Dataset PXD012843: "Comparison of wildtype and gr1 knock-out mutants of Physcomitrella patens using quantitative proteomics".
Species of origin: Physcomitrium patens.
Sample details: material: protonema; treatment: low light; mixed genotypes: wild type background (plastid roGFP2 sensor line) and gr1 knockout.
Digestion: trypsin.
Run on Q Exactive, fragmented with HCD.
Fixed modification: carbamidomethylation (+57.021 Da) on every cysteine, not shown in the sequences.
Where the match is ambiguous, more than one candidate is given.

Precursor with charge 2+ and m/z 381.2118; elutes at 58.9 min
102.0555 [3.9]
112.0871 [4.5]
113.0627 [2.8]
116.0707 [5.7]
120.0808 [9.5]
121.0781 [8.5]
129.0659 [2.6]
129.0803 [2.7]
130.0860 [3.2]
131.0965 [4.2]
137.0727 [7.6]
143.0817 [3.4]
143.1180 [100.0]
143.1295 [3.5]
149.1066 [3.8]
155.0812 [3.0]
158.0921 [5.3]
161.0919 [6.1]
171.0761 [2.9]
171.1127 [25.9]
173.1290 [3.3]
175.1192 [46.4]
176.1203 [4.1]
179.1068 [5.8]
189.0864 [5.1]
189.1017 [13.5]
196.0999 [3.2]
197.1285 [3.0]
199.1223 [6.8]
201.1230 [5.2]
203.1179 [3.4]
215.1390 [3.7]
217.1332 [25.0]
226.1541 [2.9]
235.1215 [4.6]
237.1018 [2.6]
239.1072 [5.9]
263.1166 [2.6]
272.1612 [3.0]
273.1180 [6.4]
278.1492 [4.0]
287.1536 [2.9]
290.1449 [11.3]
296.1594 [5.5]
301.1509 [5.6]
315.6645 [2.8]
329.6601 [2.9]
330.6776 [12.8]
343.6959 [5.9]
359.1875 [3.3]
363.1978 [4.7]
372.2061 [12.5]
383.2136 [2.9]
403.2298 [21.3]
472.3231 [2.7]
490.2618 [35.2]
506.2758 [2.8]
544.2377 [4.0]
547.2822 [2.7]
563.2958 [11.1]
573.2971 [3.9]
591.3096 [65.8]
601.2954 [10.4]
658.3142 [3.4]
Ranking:
* LGTSIDR [very likely, 95%]
Formula: C31H56N10O12; Calculated monoisotopic mass: 760.4079 Da; Error: +1.5 ppm; Explained intensity: 63%; Peptide ends: one end was not made by the enzyme
Assigned peaks:
  143.1180 a2
  591.3096 y5
  175.1192 y1
  490.2618 y4
  171.1127 b2
  403.2298 y3
  372.2061 precursor-H2O^2
  290.1449 y2
  273.1180 y2-NH3
  161.0919 int. TS-CO
  296.1594 y5^2
  158.0921 y1-NH3
  201.1230 int. SI
  189.0864 int. TS
  112.0871 R-NH3 immonium
  176.1203 y1 isotope
  573.2971 y5-H2O
  173.1290 int. SI-CO
  359.1875 b4
  272.1612 b3
  287.1536 y5-H2O^2
  171.0761 int. TS-H2O
  315.6645 y6-H2O^2